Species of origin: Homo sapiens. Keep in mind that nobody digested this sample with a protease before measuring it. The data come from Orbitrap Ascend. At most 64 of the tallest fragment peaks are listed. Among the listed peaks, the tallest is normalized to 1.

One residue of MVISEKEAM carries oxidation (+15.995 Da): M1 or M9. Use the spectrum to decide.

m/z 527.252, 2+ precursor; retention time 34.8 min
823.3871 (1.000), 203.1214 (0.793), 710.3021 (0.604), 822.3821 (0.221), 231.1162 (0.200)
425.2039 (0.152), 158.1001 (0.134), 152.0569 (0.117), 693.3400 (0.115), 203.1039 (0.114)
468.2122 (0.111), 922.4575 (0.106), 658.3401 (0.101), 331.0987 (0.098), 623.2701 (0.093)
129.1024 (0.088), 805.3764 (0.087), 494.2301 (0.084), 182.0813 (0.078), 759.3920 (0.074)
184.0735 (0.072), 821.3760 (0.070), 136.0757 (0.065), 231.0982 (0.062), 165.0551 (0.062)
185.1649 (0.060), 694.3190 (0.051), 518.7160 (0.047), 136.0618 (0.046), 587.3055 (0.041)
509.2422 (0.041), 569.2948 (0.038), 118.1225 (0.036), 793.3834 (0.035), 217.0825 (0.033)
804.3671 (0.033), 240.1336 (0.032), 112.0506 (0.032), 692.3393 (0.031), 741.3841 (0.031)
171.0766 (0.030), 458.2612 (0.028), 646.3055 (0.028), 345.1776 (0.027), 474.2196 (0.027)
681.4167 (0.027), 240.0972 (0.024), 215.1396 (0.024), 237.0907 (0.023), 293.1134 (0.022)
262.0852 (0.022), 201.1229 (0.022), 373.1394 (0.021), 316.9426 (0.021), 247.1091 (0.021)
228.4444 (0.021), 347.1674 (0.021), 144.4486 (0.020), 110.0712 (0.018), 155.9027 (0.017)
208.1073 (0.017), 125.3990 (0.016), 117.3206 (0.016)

The modification sits at M9, so the peptide is MVISEKEAM(ox). Take b2 at 231.1162, y6 at 710.3021 and y7 at 823.3871: this evidence fits M9 and not M1.

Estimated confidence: 99%
Ion assignments:
201.1229  internal-IS
203.1214  a2
217.0825  internal-SE
231.1162  b2
237.0907  y2
345.1776  internal-SEK
458.2612  internal-ISEK
474.2196  internal-SEKE
494.2301  y4
623.2701  y5
646.3055  y6-CH4SO
710.3021  y6
759.3920  y7-CH4SO
805.3764  y7-H2O
823.3871  y7
922.4575  y8